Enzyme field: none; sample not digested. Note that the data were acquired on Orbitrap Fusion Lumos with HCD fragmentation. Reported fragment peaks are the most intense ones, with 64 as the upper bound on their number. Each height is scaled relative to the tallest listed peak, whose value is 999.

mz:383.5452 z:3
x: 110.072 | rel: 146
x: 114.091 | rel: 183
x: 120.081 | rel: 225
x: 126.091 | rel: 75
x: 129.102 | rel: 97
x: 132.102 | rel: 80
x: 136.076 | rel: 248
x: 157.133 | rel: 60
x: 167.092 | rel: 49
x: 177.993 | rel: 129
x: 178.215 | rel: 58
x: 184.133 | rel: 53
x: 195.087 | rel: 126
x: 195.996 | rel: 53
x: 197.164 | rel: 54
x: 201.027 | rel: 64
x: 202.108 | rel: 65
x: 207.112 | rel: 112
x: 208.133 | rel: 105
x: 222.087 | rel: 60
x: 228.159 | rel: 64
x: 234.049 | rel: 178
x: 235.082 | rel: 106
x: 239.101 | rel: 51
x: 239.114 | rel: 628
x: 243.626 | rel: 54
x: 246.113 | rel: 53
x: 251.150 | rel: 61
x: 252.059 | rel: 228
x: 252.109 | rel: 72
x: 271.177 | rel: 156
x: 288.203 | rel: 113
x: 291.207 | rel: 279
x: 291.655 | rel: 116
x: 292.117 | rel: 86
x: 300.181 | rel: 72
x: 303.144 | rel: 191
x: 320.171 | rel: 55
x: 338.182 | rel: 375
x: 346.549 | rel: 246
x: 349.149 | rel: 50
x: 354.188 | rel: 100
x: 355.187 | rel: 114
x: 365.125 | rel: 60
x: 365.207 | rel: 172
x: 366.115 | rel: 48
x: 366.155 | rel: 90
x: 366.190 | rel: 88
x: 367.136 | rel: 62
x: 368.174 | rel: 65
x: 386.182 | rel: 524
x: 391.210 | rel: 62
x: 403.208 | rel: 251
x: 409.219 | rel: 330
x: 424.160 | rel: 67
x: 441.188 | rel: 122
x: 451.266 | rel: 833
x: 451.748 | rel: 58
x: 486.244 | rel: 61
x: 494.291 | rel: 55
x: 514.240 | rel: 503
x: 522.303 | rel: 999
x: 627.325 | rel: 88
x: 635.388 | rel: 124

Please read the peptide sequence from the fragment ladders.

The precursor has m/z 383.5452 and charge 3+, which gives a neutral mass of 1147.614 Da.

y series (read from the C-terminus; start 19.018, water plus a proton):
y1 132.102: +113.084 = L/I
y2 288.203: +156.101 = R
y3 451.266: +163.063 = Y
y4 522.303: +71.037 = A
y5 635.388: +113.085 = L/I
Step from the last y ion to MH+: 513.23 = a gap (residues unknown)

The b ladder begins at 1.007 (a proton) and is read from the N-terminus:
b2 239.114: +238.107 = possibly H + T (order not shown)
b3 386.182: +147.068 = F
b4 514.240: +128.058 = Q
b5 627.325: +113.085 = L/I

What the steps support is {238.107}FQLAYRL; they leave the rest open. Leu and Ile weigh the same, so both are written L.

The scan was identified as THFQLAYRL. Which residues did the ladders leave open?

TH weighs 238.107, for the gap of 238.107.
Its calculated mass is 1147.614 Da, and the precursor gives 1147.614.

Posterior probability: 99%
Peak labels: y1 132.102 | y2 288.203 | y3 451.266 | y4 522.303 | y5 635.388 | b2 239.114 | b3 386.182 | b4 514.240 | b5 627.325 | y1-H2O 114.091 | y2-NH3 271.177 | b3-H2O 368.174 | a4 486.244 | internal-YR 320.171 | internal-AYR 391.210 | immonium H 110.072 | immonium F 120.081 | immonium Y 136.076